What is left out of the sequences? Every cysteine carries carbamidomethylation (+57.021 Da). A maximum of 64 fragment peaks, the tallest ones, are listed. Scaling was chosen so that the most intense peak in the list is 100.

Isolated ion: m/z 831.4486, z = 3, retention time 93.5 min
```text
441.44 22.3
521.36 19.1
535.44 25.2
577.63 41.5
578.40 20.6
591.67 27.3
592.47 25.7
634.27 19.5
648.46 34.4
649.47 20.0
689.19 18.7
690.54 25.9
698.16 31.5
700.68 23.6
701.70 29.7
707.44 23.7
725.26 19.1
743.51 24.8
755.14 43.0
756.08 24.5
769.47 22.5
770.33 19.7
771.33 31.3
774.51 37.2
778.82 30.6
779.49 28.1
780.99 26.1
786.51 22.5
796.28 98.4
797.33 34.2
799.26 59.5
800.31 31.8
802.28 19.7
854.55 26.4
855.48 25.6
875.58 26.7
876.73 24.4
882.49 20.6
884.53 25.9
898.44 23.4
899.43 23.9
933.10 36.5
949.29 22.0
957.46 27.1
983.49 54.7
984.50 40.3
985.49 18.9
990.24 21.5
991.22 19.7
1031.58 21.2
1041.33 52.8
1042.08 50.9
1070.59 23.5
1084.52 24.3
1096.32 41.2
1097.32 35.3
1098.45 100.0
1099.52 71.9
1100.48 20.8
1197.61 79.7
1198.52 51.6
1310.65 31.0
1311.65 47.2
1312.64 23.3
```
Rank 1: LGIQTDDK(+4.03)GHIIVDEFQNTNVK(+4.03)
Confidence: 99%
Mods: a SILAC label on K8 and a SILAC label on K22
Calculated monoisotopic mass: 2491.3158 Da
Error: +3.3 ppm
Intensity explained: 40%
Cleavages seen: 12 of 21
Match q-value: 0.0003
Organism: Homo sapiens
Order not fixed by the main ion series: L1-Q4, T5-D6, K8-G9, N18-K22
Ions assigned: 707.44 (y6), 854.55 (y7), 983.49 (y8), 1098.45 (y9), 1197.61 (y10), 1310.65 (y11), 780.99 (y13(2+)), 933.10 (y16(2+)), 1041.33 (y18(2+)), 743.51 (b7), 535.44 (b10(2+)), 591.67 (b11(2+)), 648.46 (b12(2+)), 698.16 (b13(2+)), 957.46 (b17(2+)), 725.26 (b7-H2O), 884.53 (b16-H2O(2+)), 875.58 (y15(2+) or b8), 984.50 (y8 iso1), 1099.52 (y9 iso1), 1198.52 (y10 iso1)

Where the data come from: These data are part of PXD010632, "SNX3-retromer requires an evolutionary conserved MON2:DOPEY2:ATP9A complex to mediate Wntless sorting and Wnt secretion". In terms of species, the sample is from Homo sapiens. For digestion, trypsin was used. The instrument in this experiment was LTQ Orbitrap Velos; ions were fragmented by CID. The fragment scans are low resolution (about ±0.5 m/z).